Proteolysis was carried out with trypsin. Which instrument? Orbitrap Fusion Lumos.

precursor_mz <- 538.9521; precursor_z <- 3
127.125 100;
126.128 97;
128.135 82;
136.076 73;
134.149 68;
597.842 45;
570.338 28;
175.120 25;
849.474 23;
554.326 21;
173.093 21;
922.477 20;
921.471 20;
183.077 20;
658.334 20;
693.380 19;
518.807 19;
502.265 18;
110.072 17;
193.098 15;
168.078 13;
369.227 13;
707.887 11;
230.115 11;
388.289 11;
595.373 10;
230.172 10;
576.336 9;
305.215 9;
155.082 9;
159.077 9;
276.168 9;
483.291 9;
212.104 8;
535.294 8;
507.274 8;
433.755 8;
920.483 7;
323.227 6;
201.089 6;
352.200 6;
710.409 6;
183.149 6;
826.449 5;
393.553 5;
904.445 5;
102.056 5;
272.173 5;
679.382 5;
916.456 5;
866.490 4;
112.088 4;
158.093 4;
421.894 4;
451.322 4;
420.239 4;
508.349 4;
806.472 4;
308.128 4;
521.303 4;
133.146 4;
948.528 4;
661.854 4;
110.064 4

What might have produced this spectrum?
EAGYSAAVGVGQRPPR
Confidence: very strong
Competing matches: n/a

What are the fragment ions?
a1 (102.056), R-NH3 immonium (112.088), Y immonium (136.076), y1-NH3 (158.093), a2 (173.093), y1 (175.120), b2-H2O (183.077), b2 (201.089), a3 (230.115), y2 (272.173), int. GYS (308.128), y3-NH3 (352.200), y3 (369.227), y8^2 (433.755), y9^2 (483.291), y10^2 (518.807), y11^2 (554.326), y12^2 (597.842), y13^2 (679.382), y6-NH3 (693.380), y14^2 (707.887), y6 (710.409), y8-NH3 (849.474)

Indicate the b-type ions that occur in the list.
b2.

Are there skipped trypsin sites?
No missed cleavages.

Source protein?
IQ motif and SEC7 domain-containing protein 2 (Iqsec2, Q5DU25), residues 185 to 200.